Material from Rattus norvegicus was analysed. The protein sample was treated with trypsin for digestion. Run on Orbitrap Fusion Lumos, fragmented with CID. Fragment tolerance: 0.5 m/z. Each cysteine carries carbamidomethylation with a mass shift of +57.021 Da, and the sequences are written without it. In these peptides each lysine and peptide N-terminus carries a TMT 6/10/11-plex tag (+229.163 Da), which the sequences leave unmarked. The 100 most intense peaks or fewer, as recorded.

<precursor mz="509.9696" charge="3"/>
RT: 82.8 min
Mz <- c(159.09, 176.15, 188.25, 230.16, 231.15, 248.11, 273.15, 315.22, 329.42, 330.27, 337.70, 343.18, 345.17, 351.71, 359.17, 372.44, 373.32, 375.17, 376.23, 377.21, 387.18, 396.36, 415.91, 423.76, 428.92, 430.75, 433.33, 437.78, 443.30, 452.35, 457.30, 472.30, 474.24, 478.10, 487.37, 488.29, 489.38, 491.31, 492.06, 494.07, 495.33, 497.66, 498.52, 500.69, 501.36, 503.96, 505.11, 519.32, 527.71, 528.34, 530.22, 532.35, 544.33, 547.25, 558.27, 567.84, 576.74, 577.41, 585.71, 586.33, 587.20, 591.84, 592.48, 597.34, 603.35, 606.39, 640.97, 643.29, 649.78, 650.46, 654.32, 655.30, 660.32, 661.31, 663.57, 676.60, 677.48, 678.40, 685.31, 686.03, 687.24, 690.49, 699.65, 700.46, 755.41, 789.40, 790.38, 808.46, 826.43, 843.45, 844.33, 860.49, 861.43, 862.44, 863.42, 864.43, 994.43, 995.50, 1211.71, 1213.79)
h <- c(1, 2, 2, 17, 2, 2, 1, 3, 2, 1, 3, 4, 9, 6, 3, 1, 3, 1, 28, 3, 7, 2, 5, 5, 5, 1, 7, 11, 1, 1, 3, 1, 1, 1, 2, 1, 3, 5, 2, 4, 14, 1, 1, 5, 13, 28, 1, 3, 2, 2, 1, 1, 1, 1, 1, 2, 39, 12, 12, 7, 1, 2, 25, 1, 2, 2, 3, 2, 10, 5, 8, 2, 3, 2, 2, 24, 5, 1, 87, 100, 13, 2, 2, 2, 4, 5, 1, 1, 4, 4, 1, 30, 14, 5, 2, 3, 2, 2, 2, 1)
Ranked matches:
#1 DKATYDK, probability 99%
Modifications: only the fixed ones | Mass error: -2.8 ppm | Precursor neutral mass: 1526.887 Da
Ion assignments:
b1	345.17
b2 2+	351.71
y1-NH3	359.17
y1	376.23
y1 isotope	377.21
b3 2+	387.18
b4 2+	437.78
y2	491.31
prec-H2O 3+	503.96
b5 2+	519.32
b6 2+	576.74
y6 2+	592.48
y3	654.32
y3 isotope	655.30
b2-NH3	685.31
y5	826.43